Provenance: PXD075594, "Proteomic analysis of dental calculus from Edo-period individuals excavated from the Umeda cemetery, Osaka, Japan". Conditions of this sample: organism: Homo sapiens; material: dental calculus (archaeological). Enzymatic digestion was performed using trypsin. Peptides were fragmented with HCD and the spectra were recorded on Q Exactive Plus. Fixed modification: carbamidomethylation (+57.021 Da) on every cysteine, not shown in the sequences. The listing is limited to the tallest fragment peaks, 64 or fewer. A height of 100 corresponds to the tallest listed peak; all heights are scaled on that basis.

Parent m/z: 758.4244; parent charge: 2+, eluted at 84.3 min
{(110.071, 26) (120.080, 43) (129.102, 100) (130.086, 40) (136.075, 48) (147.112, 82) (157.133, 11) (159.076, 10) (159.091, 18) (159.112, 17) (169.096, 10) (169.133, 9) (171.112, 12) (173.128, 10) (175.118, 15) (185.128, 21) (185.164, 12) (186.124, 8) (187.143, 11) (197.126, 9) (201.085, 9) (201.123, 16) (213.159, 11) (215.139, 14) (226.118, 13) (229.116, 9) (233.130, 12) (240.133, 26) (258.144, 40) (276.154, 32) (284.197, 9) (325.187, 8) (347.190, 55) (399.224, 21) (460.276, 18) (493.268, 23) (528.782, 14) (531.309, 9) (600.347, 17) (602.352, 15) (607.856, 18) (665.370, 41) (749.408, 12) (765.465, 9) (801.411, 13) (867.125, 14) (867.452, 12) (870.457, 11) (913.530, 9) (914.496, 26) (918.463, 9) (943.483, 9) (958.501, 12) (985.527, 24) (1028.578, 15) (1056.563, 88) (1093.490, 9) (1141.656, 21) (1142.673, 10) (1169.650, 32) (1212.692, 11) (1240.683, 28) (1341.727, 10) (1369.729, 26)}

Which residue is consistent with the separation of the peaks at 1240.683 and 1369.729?
The spacing comes out at 129.046. That corresponds to glutamate (E), residue mass 129.043.

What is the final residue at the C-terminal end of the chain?
It is lysine (K).

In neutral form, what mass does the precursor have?
1514.834 Da, from (m/z − 1.00728) × 2.

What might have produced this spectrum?
1. SVN[Deamidated]RTELIAAIAEK (very high, 98%)

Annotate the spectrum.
[(147.112, "y1"), (276.154, "y2"), (347.190, "y3"), (460.276, "y4"), (531.309, "y5"), (602.352, "y6"), (607.856, "y11^2"), (665.370, "y12^2"), (801.411, "b7"), (914.496, "b8"), (985.527, "b9"), (493.268, "b9^2"), (1056.563, "b10"), (528.782, "b10^2"), (1169.650, "b11"), (1240.683, "b12"), (1369.729, "b13"), (129.102, "y1-H2O"), (130.086, "y1-NH3"), (258.144, "y2-H2O"), (169.096, "b2-H2O"), (159.112, "a2"), (1141.656, "a11"), (1212.692, "a12"), (1341.727, "a13"), (749.408, "parent-H2O^2"), (157.133, "IA-CO internal"), (185.128, "IA internal"), (201.085, "AE internal")]

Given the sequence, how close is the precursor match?
The deviation from the calculated m/z of 758.4225 is +2.5 ppm.

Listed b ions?
b7, b8, b9, b10, b11, b12 and b13.

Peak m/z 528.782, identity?
The identity of the m/z 528.782 peak is b10^2: the first 10 residues (SVNRTELIAA), charge 2+.

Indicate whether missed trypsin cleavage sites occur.
Cleavage did not occur after R4; the total is 1.